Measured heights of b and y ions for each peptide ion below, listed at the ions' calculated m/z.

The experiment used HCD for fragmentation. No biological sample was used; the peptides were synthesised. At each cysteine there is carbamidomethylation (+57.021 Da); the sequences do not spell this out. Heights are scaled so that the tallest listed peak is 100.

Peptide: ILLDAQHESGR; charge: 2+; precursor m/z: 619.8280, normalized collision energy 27
(175.119 10) "y(1)"
(227.175 61) "b(2)"
(232.140 4) "y(2)"
(293.141 1) "y(5)++"
(319.172 13) "y(3)"
(340.259 6) "b(3)"
(357.170 3) "y(6)++"
(392.688 14) "y(7)++"
(448.215 13) "y(4)"
(450.202 23) "y(8)++"
(455.286 8) "b(4)"
(506.744 100) "y(9)++"
(526.324 2) "b(5)"
(563.286 67) "y(10)++"
(585.274 29) "y(5)"
(654.382 2) "b(6)"
(713.333 21) "y(6)"
(784.370 29) "y(7)"
(791.441 5) "b(7)"
(899.397 53) "y(8)"
(920.484 7) "b(8)"
(1007.516 2) "b(9)"
(1012.481 73) "y(9)"
(1064.537 1) "b(10)"
(1125.565 6) "y(10)"

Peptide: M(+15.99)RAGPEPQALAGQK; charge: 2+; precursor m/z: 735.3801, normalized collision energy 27
(147.113 39) "y(1)"
(275.171 21) "y(2)"
(304.144 10) "b(2)"
(332.193 98) "y(3)"
(375.181 7) "b(3)"
(403.230 93) "y(4)"
(432.202 8) "b(4)"
(442.208 17) "b(8)++"
(477.727 64) "b(9)++"
(516.314 33) "y(5)"
(534.269 34) "b(10)++"
(569.787 32) "b(11)++"
(587.351 19) "y(6)"
(598.298 13) "b(12)++"
(658.298 100) "b(6)"
(662.327 24) "b(13)++"
(812.462 94) "y(8)"
(883.409 22) "b(8)"
(954.446 39) "b(9)"
(1038.558 5) "y(10)"
(1067.530 57) "b(10)"
(1095.579 10) "y(11)"
(1138.567 55) "b(11)"
(1166.616 19) "y(12)"
(1195.589 33) "b(12)"
(1323.647 26) "b(13)"

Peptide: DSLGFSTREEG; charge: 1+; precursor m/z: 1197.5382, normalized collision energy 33
(203.066 1) "b(2)"
(316.150 2) "b(3)"
(334.124 2) "y(3)"
(373.172 10) "b(4)"
(490.226 4) "y(4)"
(520.240 5) "b(5)"
(591.273 5) "y(5)"
(607.272 2) "b(6)"
(678.305 4) "y(6)"
(708.320 1) "b(7)"
(825.374 2) "y(7)"
(864.421 9) "b(8)"
(882.395 5) "y(8)"
(993.464 4) "b(9)"
(995.479 3) "y(9)"
(1082.511 100) "y(10)"
(1122.506 10) "b(10)"